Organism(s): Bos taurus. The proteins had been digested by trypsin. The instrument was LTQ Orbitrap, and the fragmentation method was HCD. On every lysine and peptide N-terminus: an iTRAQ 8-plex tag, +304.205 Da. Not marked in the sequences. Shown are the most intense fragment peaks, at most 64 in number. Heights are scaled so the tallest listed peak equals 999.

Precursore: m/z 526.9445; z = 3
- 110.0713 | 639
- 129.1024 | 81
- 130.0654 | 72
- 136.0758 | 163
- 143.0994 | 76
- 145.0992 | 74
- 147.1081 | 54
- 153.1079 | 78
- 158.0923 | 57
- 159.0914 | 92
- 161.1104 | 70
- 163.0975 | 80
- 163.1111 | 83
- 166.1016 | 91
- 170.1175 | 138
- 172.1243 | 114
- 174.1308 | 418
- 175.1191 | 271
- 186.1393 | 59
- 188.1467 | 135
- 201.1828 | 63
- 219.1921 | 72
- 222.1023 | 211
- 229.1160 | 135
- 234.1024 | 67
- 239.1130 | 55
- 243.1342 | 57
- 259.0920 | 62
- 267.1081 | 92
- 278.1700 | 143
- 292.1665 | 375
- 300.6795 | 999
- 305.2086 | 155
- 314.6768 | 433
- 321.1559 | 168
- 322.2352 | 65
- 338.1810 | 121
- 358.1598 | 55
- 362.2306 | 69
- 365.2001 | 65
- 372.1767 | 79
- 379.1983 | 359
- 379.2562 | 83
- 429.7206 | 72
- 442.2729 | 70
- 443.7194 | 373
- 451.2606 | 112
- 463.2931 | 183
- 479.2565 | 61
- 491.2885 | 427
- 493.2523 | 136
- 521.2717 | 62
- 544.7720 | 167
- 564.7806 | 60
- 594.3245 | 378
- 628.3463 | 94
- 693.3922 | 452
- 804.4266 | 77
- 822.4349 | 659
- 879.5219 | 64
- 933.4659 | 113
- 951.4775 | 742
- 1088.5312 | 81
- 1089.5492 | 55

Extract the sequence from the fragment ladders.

Given a precursor m/z of 526.9445 and a charge of 3+, the neutral mass equals 1577.812 Da.

y ions, from the C-terminus, starting at water plus a proton (19.018):
y1 175.1191: +156.1013 = R
y2 338.1810: +163.0619 = Y
y3 451.2606: +113.0796 = L/I
y4 594.3245: +143.0639 = E(+14.02)
y5 693.3922: +99.0677 = V
y6 822.4349: +129.0427 = E
y7 951.4775: +129.0426 = E
y8 1088.5312: +137.0537 = H
The whole peptide (MH+) lies 490.29 above the last y ion, matching W with the terminal +304.21

b ions read from the N-terminal end; the starting point is a proton (1.007):
b1 491.2885: +490.2812 = W with the terminal +304.21
b2 628.3463: +137.0578 = H

The match is WHEEVE[Methyl]IYR (calculated mass 1577.814 Da). Note that the steps do not separate L from I.

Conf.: good
Annotation: 175.1191 y1, 338.1810 y2, 451.2606 y3, 594.3245 y4, 693.3922 y5, 822.4349 y6, 951.4775 y7, 1088.5312 y8, 544.7720 y8^2+, 491.2885 b1, 628.3463 b2, 314.6768 b2^2+, 379.1983 b3^2+, 443.7194 b4^2+, 493.2523 b5^2+, 564.7806 b6^2+, 158.0923 y1-NH3, 321.1559 y2-NH3, 804.4266 y6-H2O, 933.4659 y7-H2O, 463.2931 a1, 521.2717 parent-NH3^3+, 229.1160 int. EV, 239.1130 int. HE-CO, 243.1342 int. VE[Methyl], 259.0920 int. EE, 267.1081 int. HE, 358.1598 int. EEV, 372.1767 int. EVE[Methyl], 110.0713 immonium H, 136.0758 immonium Y, 159.0914 immonium W, 305.2086 cleaved tag